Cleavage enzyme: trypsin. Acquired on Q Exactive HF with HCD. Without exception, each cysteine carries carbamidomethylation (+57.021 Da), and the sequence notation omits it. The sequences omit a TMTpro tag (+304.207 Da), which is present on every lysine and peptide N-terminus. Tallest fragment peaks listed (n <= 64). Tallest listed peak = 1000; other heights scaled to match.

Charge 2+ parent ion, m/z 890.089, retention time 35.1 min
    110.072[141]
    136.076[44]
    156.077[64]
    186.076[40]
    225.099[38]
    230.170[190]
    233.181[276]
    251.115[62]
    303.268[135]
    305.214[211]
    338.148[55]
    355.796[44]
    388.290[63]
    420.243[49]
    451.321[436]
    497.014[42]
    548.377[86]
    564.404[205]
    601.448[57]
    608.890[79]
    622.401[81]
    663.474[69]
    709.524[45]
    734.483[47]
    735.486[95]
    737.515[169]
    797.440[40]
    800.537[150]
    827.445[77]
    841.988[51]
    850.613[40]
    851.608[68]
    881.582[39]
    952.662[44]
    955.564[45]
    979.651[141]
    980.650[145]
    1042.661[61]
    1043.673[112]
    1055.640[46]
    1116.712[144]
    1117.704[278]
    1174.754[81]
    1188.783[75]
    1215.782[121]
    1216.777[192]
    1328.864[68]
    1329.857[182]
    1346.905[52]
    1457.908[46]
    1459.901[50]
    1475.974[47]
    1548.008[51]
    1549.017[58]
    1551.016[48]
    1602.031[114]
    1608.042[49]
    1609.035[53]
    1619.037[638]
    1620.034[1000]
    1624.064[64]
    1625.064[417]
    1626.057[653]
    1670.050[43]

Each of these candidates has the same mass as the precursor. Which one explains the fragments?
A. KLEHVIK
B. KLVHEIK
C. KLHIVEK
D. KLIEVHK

Option A: KLEHVIK. b and y ions that find a matching peak: 11 for A, 7 for B, 5 for C and 5 for D.

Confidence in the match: 99%
Fragment assignments: y1+ (451.321), y2+ (564.404), y3+ (663.474), y4+ (800.537), y6+ (1042.661), b1+ (737.515), b2+ (850.613), b3+ (979.651), b4+ (1116.712), b5+ (1215.782), b6+ (1328.864), a1+ (709.524), parent-NH3++ (881.582), immonium H (110.072), intact tag (305.214), b3+ iso1 (980.650)